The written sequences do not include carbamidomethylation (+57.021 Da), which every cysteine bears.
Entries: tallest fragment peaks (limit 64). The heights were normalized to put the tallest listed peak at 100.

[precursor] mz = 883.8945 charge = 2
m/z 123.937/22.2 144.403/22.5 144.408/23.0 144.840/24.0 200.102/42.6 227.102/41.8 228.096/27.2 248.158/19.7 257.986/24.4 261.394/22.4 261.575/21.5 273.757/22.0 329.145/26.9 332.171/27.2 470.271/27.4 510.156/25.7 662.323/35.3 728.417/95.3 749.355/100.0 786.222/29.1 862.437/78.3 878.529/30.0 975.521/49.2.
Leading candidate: [Acetyl]-MKMEDMPLSGQDNTK - 0.90
Chemical formula: C71H119N19O27S3
Calculated mass: 1765.7685 Da
Precursor mass error: +3.4 ppm
Explained intensity: 28%
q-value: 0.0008
Protein: Ataxin-7-like protein 3 (atxn7l3a, A0A671YNY4)
Location: 1-15
Species: Sparus aurata
Observed mass: 1765.774 Da
Residues the ladder does not order: M1-P7, G10-N13, T14-K15
Annotation: 248.158 [y2], 662.323 [y6], 749.355 [y7], 862.437 [y8]

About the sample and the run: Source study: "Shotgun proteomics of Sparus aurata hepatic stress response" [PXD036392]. The sample derives from Sparus aurata. The sample: material: liver; trial: net handling; time: 45 days. Enzyme: trypsin. Measurements were performed with Q Exactive as the instrument.